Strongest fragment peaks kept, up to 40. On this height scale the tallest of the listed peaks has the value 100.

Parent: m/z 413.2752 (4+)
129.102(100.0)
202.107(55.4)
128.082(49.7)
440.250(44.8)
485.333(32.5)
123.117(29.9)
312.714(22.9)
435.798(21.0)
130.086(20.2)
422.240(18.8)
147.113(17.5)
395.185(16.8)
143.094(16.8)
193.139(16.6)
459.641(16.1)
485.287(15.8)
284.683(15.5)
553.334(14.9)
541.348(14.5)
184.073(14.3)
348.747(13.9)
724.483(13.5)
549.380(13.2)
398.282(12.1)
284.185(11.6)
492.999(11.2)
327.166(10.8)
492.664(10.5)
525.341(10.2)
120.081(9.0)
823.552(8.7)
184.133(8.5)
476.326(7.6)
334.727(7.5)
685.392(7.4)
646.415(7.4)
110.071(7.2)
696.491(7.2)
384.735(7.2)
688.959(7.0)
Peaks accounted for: y1-18 at 129.102, y1-17 at 130.086, y1 at 147.113, b3 at 327.166, b4-18 at 422.240, y7^2 at 435.798, b4 at 440.250, y8^2 at 485.333, b9^2 at 525.341, y9^2 at 549.380, b5 at 553.334, b11^2 at 646.415
Interpretation: [Gln->pyro-Glu]-QSKILKVIRKNLVK (prob. 0.50); else [Gln->pyro-Glu]-QSKILKVIRKNIVK (prob. 0.50)
Precursor neutral mass: 1649.072 Da

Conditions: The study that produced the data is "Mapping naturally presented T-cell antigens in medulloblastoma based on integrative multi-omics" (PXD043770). The biological material was derived from Homo sapiens. Experimental condition: material: brain tumor tissue; clinical group: medulloblastoma; extract: HLA class II immunoprecipitation (Tü39 and L243). The peptides under study were measured in the absence of a protease digestion step. The spectra come from Orbitrap Fusion Lumos, and fragmentation was by HCD.